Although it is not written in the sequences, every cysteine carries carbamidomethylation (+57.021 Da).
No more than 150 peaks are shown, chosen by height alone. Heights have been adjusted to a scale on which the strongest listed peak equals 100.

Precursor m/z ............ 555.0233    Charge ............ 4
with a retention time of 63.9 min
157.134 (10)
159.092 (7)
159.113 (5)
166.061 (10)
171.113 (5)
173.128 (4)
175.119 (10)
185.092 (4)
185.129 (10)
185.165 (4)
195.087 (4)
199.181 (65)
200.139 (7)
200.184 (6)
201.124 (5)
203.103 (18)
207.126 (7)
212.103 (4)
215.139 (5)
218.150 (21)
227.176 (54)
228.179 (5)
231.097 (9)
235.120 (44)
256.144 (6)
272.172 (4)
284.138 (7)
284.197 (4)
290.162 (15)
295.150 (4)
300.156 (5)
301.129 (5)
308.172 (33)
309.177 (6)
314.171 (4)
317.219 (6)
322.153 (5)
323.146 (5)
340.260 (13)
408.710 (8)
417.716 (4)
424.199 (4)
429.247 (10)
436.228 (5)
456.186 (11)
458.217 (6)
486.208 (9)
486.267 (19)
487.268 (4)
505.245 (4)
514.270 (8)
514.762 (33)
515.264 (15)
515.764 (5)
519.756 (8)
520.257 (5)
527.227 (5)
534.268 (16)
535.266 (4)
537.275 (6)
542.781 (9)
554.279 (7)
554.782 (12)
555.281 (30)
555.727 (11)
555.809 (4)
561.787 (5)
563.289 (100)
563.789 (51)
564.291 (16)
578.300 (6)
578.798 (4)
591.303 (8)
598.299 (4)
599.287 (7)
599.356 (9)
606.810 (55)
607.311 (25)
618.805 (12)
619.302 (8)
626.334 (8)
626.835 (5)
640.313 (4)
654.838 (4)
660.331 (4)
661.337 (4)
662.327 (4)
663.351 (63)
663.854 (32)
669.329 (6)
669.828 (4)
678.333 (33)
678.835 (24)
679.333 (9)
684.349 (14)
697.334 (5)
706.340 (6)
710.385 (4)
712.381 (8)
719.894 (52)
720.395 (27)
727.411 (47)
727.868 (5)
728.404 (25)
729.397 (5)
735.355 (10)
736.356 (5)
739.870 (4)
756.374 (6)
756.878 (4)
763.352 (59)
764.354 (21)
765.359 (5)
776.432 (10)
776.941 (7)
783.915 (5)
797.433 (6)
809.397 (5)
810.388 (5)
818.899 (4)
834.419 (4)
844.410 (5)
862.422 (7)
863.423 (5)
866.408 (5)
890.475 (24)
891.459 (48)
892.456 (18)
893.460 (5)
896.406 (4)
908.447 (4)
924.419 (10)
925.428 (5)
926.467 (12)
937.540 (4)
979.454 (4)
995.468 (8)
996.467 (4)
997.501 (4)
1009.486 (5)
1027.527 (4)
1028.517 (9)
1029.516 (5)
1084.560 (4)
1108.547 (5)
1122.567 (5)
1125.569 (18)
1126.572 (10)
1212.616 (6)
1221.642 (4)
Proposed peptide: GLHPWDGVTEPHYELGPNAK - 99%
Chemical formula: C101H145N27O30
Calculated monoisotopic mass: 2216.0651 Da
Explained intensity: 47%
Bond coverage: 13 of 19
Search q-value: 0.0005
Precursor neutral mass: 2216.064 Da
Residues the ladder does not order: G1-L2, P4-W5, T9-E10, Y13-E14, P17-N18, A19-K20
Annotated peaks: y2 218.150; y4 429.247; y5 486.267; y6 599.356; y8 891.459; y9 1028.517; y9++ 514.762; y10 1125.569; y10++ 563.289; y12++ 678.333; y13++ 727.868; y14++ 756.374; b2 171.113; b3 308.172; b5 591.303; b7 763.352; b8 862.422; b15++ 866.408; y2-H2O 200.139; y2-NH3 201.124; y7-H2O 710.385; y10-NH3 1108.547; y11-H2O++ 618.805; y12-H2O++ 669.329; b3-H2O 290.162; b8-H2O 844.410; a7 735.355; int(TE-CO) 203.103; int(HP-CO) 207.126; int(PN) 212.103; int(TE) 231.097; int(HP) 235.120; int(PW-CO) 256.144; int(PW) 284.138; int(ELG) 300.156; int(HY) 301.129; int(PWDG) 456.186; int(EPHY) 527.227; int(PHYEL) 640.313; int(PHYELG) 697.334; imm. W 159.092; b3 iso1 309.177; y5 iso1 487.268; y9++ iso1 515.264; y9++ iso2 515.764; y10++ iso1 563.789; y10++ iso2 564.291; y11-H2O++ iso1 619.302; y12-H2O++ iso1 669.828; y12++ iso1 678.835; y12++ iso2 679.333; a7 iso1 736.356; y14++ iso1 756.878; b7 iso1 764.354; b7 iso2 765.359; b8 iso1 863.423; y8 iso1 892.456; y8 iso2 893.460; y9 iso1 1029.516; y10 iso1 1126.572
Probably co-isolated: LAEIFAYQR [z=2] - y1 175.119; b2 185.129; b3 314.171; y4 537.275; y5 684.349; y6 797.433

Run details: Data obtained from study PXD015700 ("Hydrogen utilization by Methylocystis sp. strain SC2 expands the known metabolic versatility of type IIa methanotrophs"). The sample originates from Methylocystis hydrogenophila. Sample details: strain: SC2; material: cells. Protease for the digest: trypsin. Spectra from Q Exactive.